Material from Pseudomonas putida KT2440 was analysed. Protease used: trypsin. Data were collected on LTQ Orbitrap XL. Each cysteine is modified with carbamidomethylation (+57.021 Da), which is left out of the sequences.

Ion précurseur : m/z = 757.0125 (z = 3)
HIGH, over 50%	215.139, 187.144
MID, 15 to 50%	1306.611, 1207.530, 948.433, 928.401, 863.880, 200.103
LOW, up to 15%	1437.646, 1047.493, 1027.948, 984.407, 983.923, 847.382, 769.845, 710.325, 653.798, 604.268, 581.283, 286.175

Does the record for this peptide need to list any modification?
None to report.

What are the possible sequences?
1. TLAQEGMTMVCVTHEMGFAR	99%

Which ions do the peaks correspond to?
a2 at 187.144; b2 at 215.139; y10 at 1207.530; y15++ at 863.880; y8 at 948.433; y16++ at 928.401; int. AQ at 200.103; y11 at 1306.611; y13++ at 769.845; y7 at 847.382; y18++ at 1027.948; y17-NH3++ at 983.923; y5 at 581.283; y6 at 710.325; y9 at 1047.493; y11++ at 653.798; b3 at 286.175; y10++ at 604.268; y12 at 1437.646

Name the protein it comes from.
Glutamine transport ATP-binding protein GlnQ (glnQ, Q88D07), residues 185 to 204.

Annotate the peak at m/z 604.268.
m/z 604.268, ion y10++, the last 10 residues (CVTHEMGFAR), charge 2+.

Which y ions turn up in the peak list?
y5, y6, y7, y8, y9, y10, y11, y12, y13, y15, y16 and y18.